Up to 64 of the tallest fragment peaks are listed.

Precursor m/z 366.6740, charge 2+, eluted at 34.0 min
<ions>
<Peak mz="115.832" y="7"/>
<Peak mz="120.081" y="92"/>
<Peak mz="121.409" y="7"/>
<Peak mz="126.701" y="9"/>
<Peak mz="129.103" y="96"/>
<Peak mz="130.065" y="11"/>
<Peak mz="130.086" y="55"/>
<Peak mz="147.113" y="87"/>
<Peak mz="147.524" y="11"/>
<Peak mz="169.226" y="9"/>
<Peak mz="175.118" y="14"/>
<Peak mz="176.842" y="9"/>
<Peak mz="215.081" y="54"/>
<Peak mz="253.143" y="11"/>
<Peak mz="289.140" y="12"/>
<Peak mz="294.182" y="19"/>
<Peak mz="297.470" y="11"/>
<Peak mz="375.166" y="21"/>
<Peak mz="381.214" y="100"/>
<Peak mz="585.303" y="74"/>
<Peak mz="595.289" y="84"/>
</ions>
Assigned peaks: 147.113: y1 +K, 294.182: y2 +F, 381.214: y3 +S, 585.303: y5 +GF, 129.103: y1-H2O, 130.086: y1-NH3, 375.166: b4-CH4SO, 120.081: imm. F
What it could be: {"M[Oxidation]GFSFK": "confident, 98%"}
Mods: oxidation on M1 | Formula: C34H49N7O9S | Calculated mass: 731.3312 Da | Cleavages seen: 4 of 5 | Protein match: E3 ubiquitin-protein ligase XIAP (XIAP, P98170) | Precursor neutral mass: 731.333 Da

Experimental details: Sample from Homo sapiens. The proteins underwent trypsin digestion. Fragmented using HCD.